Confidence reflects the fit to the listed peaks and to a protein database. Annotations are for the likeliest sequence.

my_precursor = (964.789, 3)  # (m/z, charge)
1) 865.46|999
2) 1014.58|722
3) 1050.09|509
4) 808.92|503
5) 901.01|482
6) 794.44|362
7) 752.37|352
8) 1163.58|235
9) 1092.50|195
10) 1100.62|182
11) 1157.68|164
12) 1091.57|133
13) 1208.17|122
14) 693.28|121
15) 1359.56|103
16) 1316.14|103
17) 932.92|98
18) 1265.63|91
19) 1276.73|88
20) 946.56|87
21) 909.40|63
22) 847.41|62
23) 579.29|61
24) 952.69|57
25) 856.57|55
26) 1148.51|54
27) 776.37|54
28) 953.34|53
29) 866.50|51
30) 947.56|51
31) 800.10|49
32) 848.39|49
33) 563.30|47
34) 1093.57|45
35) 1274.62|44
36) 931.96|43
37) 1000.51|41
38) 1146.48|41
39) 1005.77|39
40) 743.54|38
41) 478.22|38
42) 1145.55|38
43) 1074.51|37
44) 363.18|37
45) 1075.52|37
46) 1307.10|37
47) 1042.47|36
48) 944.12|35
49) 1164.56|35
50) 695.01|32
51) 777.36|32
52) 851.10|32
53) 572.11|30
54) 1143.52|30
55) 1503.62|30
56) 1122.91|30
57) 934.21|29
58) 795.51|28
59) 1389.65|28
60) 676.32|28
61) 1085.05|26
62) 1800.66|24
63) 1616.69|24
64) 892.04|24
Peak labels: y3 = 363.18, y4 = 478.22, y5 = 579.29, y6-NH3 = 676.32, y6 = 693.28, b10^2 = 695.01, b11^2 = 752.37, y7-H2O = 776.37, y7 = 794.44, y7+i = 795.51, b12^2 = 808.92, y8-H2O = 847.41, b13-H2O^2 = 856.57, y8 = 865.46, b14-H2O^2 = 892.04, b14^2 = 901.01, y9-H2O = 946.56, b16^2 = 1014.58, b7 = 1042.47, b17^2 = 1050.09, y10-H2O = 1074.51, b18-H2O^2 = 1091.57, y10 = 1092.50, y10+i = 1093.57, b18^2 = 1100.62, b8 = 1143.52, y11-H2O = 1145.55, y11-NH3 = 1146.48, b19-H2O^2 = 1148.51, b19^2 = 1157.68, y11 = 1163.58, y11+i = 1164.56, b20^2 = 1208.17, b21^2 = 1265.63, b9 = 1274.62, y12 = 1276.73, b22-H2O^2 = 1307.10, b22^2 = 1316.14, b23^2 = 1359.56, y13 = 1389.65, b11 = 1503.62, b12 = 1616.69
Peptide: [+229.1629]-NHEESSETMNDLLAQVATNTDTSR (prob. 0.99)
Modifications: a TMT 6/10/11-plex tag on the N-terminus
Calculated mass: 2891.3406 Da
Bonds covered: 16 of 23
Measured neutral mass: 2891.345 Da

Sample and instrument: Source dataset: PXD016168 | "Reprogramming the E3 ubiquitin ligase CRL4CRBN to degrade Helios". Material from Homo sapiens was analysed. Recorded for this sample: run type: fraction series; strain: Jurkat; material: cells; health: T-cell acute lymphoblastic leukemia cell line; time: 4 hours; tmt channels: vehicle (DMSO) x3, ALV1 1 µM, ALV2 1 µM; fraction: 3. Cleavage enzyme: trypsin. Instrument = Orbitrap Fusion Lumos; fragmentation = CID. Fragment m/z values are accurate only to about 0.5.